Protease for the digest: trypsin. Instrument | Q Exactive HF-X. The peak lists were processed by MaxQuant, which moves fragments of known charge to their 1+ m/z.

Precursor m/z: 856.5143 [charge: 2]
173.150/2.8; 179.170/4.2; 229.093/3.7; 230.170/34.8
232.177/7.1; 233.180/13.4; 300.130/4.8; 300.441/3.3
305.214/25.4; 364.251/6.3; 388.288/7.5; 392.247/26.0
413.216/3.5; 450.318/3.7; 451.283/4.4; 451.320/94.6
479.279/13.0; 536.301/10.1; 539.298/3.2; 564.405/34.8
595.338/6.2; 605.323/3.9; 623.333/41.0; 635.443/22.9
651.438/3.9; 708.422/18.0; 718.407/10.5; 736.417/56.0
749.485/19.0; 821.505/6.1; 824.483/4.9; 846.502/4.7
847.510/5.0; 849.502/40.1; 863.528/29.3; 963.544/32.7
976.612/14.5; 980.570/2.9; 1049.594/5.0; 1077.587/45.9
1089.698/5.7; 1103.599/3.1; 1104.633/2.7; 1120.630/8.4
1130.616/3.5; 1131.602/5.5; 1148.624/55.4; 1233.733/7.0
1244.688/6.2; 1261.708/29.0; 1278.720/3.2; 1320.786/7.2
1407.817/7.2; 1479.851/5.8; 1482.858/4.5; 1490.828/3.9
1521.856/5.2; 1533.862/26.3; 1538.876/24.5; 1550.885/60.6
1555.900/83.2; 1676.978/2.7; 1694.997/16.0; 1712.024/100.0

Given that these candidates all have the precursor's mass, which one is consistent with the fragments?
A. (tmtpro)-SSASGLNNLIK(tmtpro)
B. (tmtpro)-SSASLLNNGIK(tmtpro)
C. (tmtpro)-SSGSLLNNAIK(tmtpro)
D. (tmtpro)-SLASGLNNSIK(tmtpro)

Best fit: C

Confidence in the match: 99%
Matched peaks: y1 451.320, y2 564.405, y3 635.443, y4 749.485, y5 863.528, y6 976.612, y7 1089.698, y10 1320.786, b1 392.247, b2 479.279, b3 536.301, b4 623.333, b5 736.417, b6 849.502, b7 963.544, b8 1077.587, b9 1148.624, b10 1261.708, y5-NH3 846.502, b4-H2O 605.323, b5-H2O 718.407, b9-H2O 1130.616, b9-NH3 1131.602, b10-NH3 1244.688, a1 364.251, a2 451.283, a4 595.338, a5 708.422, a6 821.505, a8 1049.594, a9 1120.630, parent-H2O^2+ 847.510, parent 1712.024, NN internal 229.093, NNA internal 300.130, LNNA internal 413.216, tag ion 305.214